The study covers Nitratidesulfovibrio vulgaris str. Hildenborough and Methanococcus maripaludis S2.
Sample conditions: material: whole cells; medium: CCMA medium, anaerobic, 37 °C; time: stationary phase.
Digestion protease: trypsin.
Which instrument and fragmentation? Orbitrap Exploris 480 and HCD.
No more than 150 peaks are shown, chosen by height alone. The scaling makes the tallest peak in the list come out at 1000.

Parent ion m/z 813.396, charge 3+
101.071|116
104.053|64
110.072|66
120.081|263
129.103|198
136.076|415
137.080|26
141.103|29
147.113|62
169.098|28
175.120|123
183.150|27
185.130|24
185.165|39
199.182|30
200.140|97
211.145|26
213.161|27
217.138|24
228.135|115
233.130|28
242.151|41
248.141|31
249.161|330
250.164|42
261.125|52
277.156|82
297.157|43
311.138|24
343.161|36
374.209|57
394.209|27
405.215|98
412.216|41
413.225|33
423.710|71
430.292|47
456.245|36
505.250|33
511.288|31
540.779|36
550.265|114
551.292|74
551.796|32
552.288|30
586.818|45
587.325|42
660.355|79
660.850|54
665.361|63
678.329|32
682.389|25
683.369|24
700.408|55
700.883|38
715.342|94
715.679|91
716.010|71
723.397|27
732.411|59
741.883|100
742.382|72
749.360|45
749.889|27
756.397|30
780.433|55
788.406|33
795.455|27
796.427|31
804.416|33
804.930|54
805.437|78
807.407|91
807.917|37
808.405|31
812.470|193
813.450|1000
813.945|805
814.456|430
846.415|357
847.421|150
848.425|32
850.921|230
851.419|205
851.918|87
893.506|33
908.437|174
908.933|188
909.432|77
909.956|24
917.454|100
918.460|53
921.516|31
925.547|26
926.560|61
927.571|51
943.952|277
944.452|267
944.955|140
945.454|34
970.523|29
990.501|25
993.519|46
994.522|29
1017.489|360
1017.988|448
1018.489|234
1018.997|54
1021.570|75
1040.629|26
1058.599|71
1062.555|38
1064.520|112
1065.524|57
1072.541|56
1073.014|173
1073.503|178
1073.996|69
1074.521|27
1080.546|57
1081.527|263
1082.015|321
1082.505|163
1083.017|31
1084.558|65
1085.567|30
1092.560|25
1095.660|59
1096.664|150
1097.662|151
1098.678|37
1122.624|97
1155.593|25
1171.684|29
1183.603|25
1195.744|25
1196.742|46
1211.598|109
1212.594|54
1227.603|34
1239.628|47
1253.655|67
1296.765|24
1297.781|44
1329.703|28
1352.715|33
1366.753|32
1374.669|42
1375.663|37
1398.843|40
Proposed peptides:
* VRYIQFADSMYFAPAQPYDR	0.99
Mods: none
Elemental formula: C113H160N28O31S
Theoretical neutral mass: 2437.1525 Da
Source protein: Methyl-coenzyme M reductase subunit gamma (mcrG, Q6LWZ6)
Residues: 85-104
Species: Methanococcus maripaludis
Observed mass: 2437.166 Da
Annotated peaks:
y1: 175.120
y4: 550.265
y5: 678.329
y6: 749.360
y7: 846.415
y7++: 423.710
y8: 917.454
y9: 1064.520
b8: 993.519
b9: 1080.546
b9++: 540.779
b10: 1211.598
b11: 1374.669
b9-H2O: 1062.555
a10: 1183.603
int. PAQ: 297.157
int. PAQP: 394.209
int. YIQ: 405.215
int. YIQF: 552.288
Imm-Q: 101.071
Imm-M: 104.053
Imm-F: 120.081
Imm-Y: 136.076
Imm-Y isotope: 137.080
y7 isotope: 847.421
y7 2nd isotope: 848.425
y8 isotope: 918.460
b8 isotope: 994.522
y9 isotope: 1065.524
b10 isotope: 1212.594
b11 isotope: 1375.663
Looks chimeric with: YPLMTGALGSTFVAAK [z=2] - y1 147.113, b2 261.125, b3 374.209, b4 505.250, y8 780.433, y11 1021.570, y12 1122.624, y13 1253.655, y14 1366.753